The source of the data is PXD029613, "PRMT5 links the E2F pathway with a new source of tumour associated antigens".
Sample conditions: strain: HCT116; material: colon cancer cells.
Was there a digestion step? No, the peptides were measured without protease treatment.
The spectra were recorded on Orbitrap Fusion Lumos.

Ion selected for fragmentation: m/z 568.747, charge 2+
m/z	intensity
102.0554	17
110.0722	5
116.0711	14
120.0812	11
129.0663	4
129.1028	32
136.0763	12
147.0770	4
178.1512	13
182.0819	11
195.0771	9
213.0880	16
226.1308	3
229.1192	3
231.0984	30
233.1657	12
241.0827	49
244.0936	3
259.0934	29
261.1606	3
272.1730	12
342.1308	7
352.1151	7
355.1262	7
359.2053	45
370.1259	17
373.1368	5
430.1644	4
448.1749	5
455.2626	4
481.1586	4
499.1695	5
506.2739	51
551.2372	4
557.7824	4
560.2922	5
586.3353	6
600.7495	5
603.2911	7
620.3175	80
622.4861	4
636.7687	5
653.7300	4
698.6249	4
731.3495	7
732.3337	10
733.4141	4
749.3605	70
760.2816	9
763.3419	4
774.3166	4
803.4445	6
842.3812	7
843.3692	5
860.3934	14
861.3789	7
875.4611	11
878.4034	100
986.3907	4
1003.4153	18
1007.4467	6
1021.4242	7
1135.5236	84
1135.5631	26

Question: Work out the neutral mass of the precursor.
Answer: The value is 1135.479 Da, the product of (m/z − 1.00728) and 2.

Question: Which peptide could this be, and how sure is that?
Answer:
  EEEENFSRP: 99%

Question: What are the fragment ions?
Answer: 116.0711 y1 | 272.1730 y2 | 359.2053 y3 | 506.2739 y4 | 620.3175 y5 | 749.3605 y6 | 878.4034 y7 | 1007.4467 y8 | 259.0934 b2 | 1021.4242 b8 | 603.2911 y5-NH3 | 731.3495 y6-H2O | 732.3337 y6-NH3 | 860.3934 y7-H2O | 861.3789 y7-NH3 | 241.0827 b2-H2O | 370.1259 b3-H2O | 499.1695 b4-H2O | 760.2816 b6-H2O | 1003.4153 b8-H2O | 102.0554 a1 | 231.0984 a2 | 244.0936 int. EN | 355.1262 int. EEN-H2O | 373.1368 int. EEN | 120.0812 imm F

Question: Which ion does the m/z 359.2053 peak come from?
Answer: What appears at m/z 359.2053 is y3, namely the last 3 residues (SRP), charge 1+.

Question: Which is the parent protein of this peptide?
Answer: DnaJ homolog subfamily C member 21 (DNAJC21, Q5F1R6), residues 351 to 359.

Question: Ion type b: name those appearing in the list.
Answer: b2 and b8.